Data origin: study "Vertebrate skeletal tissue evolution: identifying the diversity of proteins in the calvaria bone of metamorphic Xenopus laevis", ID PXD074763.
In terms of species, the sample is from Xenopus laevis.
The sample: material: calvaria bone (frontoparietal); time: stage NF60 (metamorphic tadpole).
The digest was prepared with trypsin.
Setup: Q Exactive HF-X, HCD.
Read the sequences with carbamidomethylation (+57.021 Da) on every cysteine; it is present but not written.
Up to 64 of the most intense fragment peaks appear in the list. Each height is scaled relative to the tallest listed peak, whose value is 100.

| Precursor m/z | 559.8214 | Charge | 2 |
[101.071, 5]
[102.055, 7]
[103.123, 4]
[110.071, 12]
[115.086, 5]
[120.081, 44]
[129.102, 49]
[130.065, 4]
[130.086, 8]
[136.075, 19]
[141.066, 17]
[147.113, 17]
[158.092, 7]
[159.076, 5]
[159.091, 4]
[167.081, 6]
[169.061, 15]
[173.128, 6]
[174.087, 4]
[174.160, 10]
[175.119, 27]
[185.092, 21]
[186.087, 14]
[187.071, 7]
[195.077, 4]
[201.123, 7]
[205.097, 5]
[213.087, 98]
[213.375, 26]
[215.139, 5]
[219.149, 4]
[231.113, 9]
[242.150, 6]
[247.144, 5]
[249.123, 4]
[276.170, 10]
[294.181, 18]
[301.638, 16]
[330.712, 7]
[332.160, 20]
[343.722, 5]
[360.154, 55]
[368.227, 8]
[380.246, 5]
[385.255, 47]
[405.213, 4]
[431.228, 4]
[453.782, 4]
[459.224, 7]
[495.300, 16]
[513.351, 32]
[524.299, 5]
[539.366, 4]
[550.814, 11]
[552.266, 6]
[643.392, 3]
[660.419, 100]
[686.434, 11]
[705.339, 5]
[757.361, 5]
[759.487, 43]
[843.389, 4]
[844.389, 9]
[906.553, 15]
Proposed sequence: [Delta:H(2)C(2)]-EGFVFKPLR, more likely than not, 65%
Peak annotations: [(102.055, "imm. E"), (120.081, "imm. F"), (158.092, "y1-NH3"), (175.119, "y1"), (185.092, "a2"), (195.077, "b2-H2O"), (205.097, "internal GF"), (213.087, "b2"), (219.149, "internal FV-CO"), (247.144, "internal FV"), (276.170, "internal FK"), (330.712, "y5(2+)"), (332.160, "a3"), (360.154, "b3"), (368.227, "y3-NH3"), (380.246, "y6(2+)"), (385.255, "y3"), (431.228, "a4"), (453.782, "y7(2+)"), (459.224, "b4"), (513.351, "y4"), (550.814, "p-H2O(2+)"), (643.392, "y5-NH3"), (660.419, "y5"), (759.487, "y6"), (906.553, "y7")]